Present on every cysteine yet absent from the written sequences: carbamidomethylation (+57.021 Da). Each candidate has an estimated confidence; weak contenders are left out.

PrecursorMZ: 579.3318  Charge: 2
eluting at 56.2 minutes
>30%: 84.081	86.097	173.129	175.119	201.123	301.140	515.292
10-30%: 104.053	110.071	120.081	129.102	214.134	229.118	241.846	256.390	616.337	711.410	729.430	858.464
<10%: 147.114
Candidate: SIVELTPAATR (confidence 99%)
Modifications: none | Formula: C50H88N14O17 | Monoisotopic mass: 1156.6452 Da | Precursor error: +3.3 ppm | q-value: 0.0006 | Precursor neutral mass: 1156.649 Da | Order not fixed by the main ion series: S1-I2, P7-T10
Fragment assignments: 86.097 imm(L/I) | 173.129 a2 | 175.119 y1 | 201.123 b2 | 229.118 internal VE | 515.292 y5 | 616.337 y6 | 711.410 y7-H2O | 729.430 y7 | 858.464 y8

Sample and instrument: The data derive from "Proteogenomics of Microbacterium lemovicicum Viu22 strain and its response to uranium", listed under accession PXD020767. The biological source of the sample is Microbacterium sp. LEw-1055. The sample: strain: Viu22. The peptides come from proteins digested with trypsin. What were the spectra measured on? Q Exactive HF.